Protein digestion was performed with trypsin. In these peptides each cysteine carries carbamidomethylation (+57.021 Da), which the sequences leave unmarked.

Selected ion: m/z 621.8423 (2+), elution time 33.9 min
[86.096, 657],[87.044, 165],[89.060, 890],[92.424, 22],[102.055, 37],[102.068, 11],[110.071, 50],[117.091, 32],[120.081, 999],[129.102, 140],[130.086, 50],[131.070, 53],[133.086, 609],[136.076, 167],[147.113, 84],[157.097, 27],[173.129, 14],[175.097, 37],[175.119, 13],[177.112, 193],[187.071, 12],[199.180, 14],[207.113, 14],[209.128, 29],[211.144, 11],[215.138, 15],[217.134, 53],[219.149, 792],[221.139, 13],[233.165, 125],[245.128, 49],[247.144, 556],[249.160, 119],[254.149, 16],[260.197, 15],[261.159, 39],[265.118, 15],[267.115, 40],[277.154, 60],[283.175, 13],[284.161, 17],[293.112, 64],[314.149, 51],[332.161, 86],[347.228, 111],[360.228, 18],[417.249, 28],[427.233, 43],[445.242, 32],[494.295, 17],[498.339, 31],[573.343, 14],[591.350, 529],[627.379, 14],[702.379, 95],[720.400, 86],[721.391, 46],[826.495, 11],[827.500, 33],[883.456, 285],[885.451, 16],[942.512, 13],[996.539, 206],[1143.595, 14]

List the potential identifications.
VFIYEPFSLK
Confidence in the match: 0.99

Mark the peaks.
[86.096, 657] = L/I immonium,[87.044, 165] = ?,[89.060, 890] = ?,[92.424, 22] = ?,[102.055, 37] = E immonium,[102.068, 11] = ?,[110.071, 50] = ?,[117.091, 32] = ?,[120.081, 999] = F immonium,[129.102, 140] = y1-18,[130.086, 50] = y1-17,[131.070, 53] = ?,[133.086, 609] = ?,[136.076, 167] = Y immonium,[147.113, 84] = y1,[157.097, 27] = ?,[173.129, 14] = ?,[175.097, 37] = ?,[175.119, 13] = ?,[177.112, 193] = ?,[187.071, 12] = ?,[199.180, 14] = ?,[207.113, 14] = ?,[209.128, 29] = ?,[211.144, 11] = ?,[215.138, 15] = ?,[217.134, 53] = internal PF-28,[219.149, 792] = a2,[221.139, 13] = ?,[233.165, 125] = internal FI-28,[245.128, 49] = internal PF,[247.144, 556] = b2,[249.160, 119] = internal IY-28,[254.149, 16] = ?,[260.197, 15] = y2,[261.159, 39] = internal FI,[265.118, 15] = internal YE-28,[267.115, 40] = ?,[277.154, 60] = internal IY,[283.175, 13] = ?,[284.161, 17] = ?,[293.112, 64] = internal YE,[314.149, 51] = internal PFS-18,[332.161, 86] = internal PFS,[347.228, 111] = y3,[360.228, 18] = b3,[417.249, 28] = ?,[427.233, 43] = ?,[445.242, 32] = internal PFSL,[494.295, 17] = y4,[498.339, 31] = ?,[573.343, 14] = y5-18,[591.350, 529] = y5,[627.379, 14] = ?,[702.379, 95] = y6-18,[720.400, 86] = y6,[721.391, 46] = ?,[826.495, 11] = ?,[827.500, 33] = ?,[883.456, 285] = y7,[885.451, 16] = ?,[942.512, 13] = ?,[996.539, 206] = y8,[1143.595, 14] = ?